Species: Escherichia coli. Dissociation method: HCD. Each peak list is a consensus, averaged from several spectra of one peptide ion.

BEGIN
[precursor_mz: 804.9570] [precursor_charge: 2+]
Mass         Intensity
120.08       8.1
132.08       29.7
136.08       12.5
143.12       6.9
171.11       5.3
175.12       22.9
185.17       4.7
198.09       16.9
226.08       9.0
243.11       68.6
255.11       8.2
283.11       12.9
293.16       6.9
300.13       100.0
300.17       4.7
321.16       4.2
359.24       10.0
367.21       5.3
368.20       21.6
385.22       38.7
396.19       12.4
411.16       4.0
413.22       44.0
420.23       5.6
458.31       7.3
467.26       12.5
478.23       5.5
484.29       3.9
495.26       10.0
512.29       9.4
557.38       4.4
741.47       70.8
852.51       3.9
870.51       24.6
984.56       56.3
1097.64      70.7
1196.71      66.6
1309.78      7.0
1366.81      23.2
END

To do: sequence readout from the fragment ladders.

With a charge of 2+, the precursor at m/z 804.9570 amounts to 1607.899 Da as a neutral molecule.

y series read C-terminus first; origin at water plus a proton (19.018):
y1 175.12: +156.10 = R
y3 359.24: +184.12 = tentatively A + L/I, order unknown
y4 458.31: +99.07 = V
y5 557.38: +99.07 = V
y7 741.47: +184.09 = tentatively P + S, order unknown
y8 870.51: +129.04 = E
y9 984.56: +114.05 = N
y10 1097.64: +113.08 = L/I
y11 1196.71: +99.07 = V
y13 1366.81: +170.10 = tentatively A + V, or G + L/I, order unknown
Step from the last y ion to MH+: 242.10 = tentatively N + Q, order unknown

b series, read from the N-terminus, beginning at a proton (1.007):
b2 243.11: +242.10 = tentatively N + Q, order unknown
b3 300.13: +57.02 = G
b4 413.22: +113.09 = L/I
b5 512.29: +99.07 = V

These singly charged ions give only part of the sequence: [gap 242.10]GLVLNE[gap 184.09]VV[gap 184.12]R. Mass does not tell L from I, so L stands for either.

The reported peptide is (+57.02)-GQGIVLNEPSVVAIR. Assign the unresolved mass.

242.10: (+57.02)-GQ, 242.102 by calculation
184.09: PS, 184.085 by calculation
184.12: AI, 184.121 by calculation
Its calculated mass is 1607.900 Da, and the precursor gives 1607.899.

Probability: 99%
Fragment assignments: 300.13 = b_3, 741.47 = y_7, 1097.64 = y_10, 243.11 = b_2, 1196.71 = y_11, 984.56 = y_9, 413.22 = b_4, 385.22 = a_4, 870.51 = y_8, 1366.81 = y_13, 175.12 = y_1, 283.11 = b_3-NH3, 396.19 = b_4-NH3, 495.26 = b_5-NH3, 359.24 = y_3, 512.29 = b_5, 226.08 = b_2-NH3, 458.31 = y_4, 143.12 = internal-GI-CO, 171.11 = internal-GI, 557.38 = y_5, 484.29 = a_5, 852.51 = y_8-H2O